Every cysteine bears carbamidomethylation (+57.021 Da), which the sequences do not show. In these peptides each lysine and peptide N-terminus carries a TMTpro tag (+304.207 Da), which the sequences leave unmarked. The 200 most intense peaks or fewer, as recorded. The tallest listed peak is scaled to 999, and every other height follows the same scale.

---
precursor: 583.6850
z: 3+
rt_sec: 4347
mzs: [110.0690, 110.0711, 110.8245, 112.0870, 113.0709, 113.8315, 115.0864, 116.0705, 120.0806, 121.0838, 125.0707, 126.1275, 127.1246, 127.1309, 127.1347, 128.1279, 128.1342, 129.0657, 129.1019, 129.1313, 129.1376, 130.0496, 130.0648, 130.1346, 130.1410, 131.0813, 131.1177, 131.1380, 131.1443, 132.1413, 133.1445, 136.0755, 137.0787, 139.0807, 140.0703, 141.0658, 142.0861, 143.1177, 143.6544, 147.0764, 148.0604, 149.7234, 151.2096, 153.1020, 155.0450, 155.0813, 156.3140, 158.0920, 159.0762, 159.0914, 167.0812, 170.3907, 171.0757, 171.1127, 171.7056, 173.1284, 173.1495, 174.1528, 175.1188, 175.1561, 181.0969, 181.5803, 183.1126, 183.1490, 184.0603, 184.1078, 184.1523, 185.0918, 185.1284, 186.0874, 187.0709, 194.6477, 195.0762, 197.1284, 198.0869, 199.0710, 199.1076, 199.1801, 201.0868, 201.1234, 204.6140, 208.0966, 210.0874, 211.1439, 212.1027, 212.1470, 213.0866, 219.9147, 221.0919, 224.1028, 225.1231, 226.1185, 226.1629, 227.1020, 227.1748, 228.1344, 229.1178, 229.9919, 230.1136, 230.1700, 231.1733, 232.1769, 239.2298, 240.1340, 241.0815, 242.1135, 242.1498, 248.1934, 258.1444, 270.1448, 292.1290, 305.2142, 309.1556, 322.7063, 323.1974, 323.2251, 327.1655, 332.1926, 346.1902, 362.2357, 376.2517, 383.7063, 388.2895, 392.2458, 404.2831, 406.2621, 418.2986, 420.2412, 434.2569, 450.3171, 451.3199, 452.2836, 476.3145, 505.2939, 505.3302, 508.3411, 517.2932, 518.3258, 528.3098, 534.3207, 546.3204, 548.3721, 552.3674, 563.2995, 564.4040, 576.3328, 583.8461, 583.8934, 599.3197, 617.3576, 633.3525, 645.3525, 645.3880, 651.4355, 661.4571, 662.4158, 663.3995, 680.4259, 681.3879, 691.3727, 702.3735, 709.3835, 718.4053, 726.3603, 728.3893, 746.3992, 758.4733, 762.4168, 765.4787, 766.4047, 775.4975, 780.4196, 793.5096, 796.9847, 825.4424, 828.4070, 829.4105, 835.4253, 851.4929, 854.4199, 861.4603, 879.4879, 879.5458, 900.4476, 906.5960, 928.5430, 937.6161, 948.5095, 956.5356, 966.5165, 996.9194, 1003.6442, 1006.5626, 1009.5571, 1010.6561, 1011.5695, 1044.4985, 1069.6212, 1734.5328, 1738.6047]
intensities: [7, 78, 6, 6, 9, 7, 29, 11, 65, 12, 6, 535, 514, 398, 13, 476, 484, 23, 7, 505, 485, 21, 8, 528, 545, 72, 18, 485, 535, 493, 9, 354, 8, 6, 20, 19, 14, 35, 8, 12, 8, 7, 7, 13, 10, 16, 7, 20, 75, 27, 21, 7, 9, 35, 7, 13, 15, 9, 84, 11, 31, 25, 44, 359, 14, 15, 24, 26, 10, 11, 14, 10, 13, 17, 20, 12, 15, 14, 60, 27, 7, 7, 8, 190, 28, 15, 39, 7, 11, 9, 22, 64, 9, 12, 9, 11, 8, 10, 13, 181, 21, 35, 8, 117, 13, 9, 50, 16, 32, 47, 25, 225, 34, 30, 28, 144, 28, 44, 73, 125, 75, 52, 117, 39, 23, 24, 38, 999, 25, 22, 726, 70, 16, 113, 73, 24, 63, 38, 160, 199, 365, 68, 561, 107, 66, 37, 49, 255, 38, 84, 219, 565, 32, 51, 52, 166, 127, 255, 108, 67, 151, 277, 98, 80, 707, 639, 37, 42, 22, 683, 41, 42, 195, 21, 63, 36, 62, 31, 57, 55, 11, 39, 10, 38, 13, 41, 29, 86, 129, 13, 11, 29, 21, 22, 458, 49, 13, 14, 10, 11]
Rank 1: DPQTPILQTK (confidence 99%)
Modifications: only the fixed ones
Molecular formula: C66[13C]14H135N15[15N]4O23
Calculated monoisotopic mass: 1748.0329 Da
Precursor mass error: +0.1 ppm
Share of listed intensity explained: 63%
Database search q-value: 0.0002
Source protein: Targeting protein for Xklp2 (Tpx2, A2APB8)
Location: 366-375
Protein's organism: Mus musculus
Neutral mass: 1748.033 Da
Stretches of unproven order: none
Peak annotations: 420.2412 = b1; 451.3199 = y1; 728.3893 = b4-H2O; 746.3992 = b4; 645.3525 = b3; 552.3674 = y2; 130.1410 = tag reporter; 126.1275 = tag reporter; 131.1443 = tag reporter; 130.1346 = tag reporter; 127.1246 = tag reporter; 129.1313 = tag reporter; 132.1413 = tag reporter; 129.1376 = tag reporter; 131.1380 = tag reporter; 128.1342 = tag reporter; 128.1279 = tag reporter; 127.1309 = tag reporter; 183.1490 = PI-CO internal; 680.4259 = y3; 305.2142 = whole tag; 793.5096 = y4; 211.1439 = PI internal; 662.4158 = y3-H2O; 956.5356 = b6; 663.3995 = y3-NH3; 718.4053 = a4; 617.3576 = a3; 452.2836 = PILQ internal; 226.1185 = PQ internal; 825.4424 = b5-H2O; 517.2932 = b2; 242.1498 = LQ internal; 928.5430 = a6; 775.4975 = y4-H2O; 392.2458 = a1; 171.1127 = TP-CO internal; 309.1556 = PQT-H2O internal; 181.0969 = TP-H2O internal; 1003.6442 = y6; 212.1027 = QT-H2O internal; 327.1655 = PQT internal; 184.1523 = PI-CO internal M+1; 212.1470 = PI internal M+1; 199.1076 = TP internal; 1069.6212 = b7; 199.1801 = IL-CO internal; 906.5960 = y5; 230.1136 = QT internal; 127.1347 = tag reporter; 133.1445 = tag reporter; 227.1748 = IL internal; 226.1629 = y1++

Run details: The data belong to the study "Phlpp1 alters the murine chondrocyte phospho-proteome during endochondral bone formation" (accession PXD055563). The sample originates from Mus musculus. Enzymatic digestion was performed using trypsin. Run on Orbitrap Fusion Lumos.